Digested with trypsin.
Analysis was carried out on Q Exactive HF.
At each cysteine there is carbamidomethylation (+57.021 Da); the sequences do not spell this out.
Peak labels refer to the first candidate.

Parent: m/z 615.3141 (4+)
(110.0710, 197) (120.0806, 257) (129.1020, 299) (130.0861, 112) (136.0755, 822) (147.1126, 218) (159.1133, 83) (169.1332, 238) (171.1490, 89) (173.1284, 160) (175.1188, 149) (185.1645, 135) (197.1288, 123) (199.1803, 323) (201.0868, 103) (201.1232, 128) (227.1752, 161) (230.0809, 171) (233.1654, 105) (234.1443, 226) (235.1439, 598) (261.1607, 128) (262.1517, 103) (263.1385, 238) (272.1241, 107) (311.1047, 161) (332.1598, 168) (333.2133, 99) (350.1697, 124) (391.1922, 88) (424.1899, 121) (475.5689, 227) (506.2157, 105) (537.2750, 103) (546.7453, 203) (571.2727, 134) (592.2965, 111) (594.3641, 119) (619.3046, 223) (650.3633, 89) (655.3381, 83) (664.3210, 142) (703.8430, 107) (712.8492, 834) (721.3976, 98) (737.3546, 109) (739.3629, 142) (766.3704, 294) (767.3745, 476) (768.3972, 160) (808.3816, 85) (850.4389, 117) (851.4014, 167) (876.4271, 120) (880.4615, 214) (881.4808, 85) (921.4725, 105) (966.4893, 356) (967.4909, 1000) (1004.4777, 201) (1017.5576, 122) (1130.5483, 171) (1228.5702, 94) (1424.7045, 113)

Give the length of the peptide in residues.
Peptide length = 23 residues.

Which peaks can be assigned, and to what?
y1: 147.1126
y2: 234.1443
y3: 333.2133
y6: 592.2965
y7: 739.3629
y8: 876.4271
y10: 1004.4777
y11^2+: 571.2727
y12: 1228.5702
y13^2+: 664.3210
y14: 1424.7045
y14^2+: 712.8492
y14^3+: 475.5689
b2: 227.1752
b4: 537.2750
b5: 650.3633
b6: 721.3976
b7: 850.4389
b8: 921.4725
y1-H2O: 129.1020
y1-NH3: 130.0861
y14-H2O^2+: 703.8430
a2: 199.1803
int(PV-CO): 169.1332
int(PV): 197.1288
int(AE): 201.0868
int(AEA): 272.1241
int(YM[+15.9949]): 311.1047
int(LYM[+15.9949]): 424.1899
immonium H: 110.0710
immonium F: 120.0806
immonium Y: 136.0755

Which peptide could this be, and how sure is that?
LLYM[+15.9949]LAEALPVSHGAHFSGDVSK - high

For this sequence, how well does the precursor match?
-3.6 ppm, based on a calculated m/z of 615.3163.

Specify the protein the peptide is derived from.
Exportin-T (XPOT, O43592), residues 452 to 474.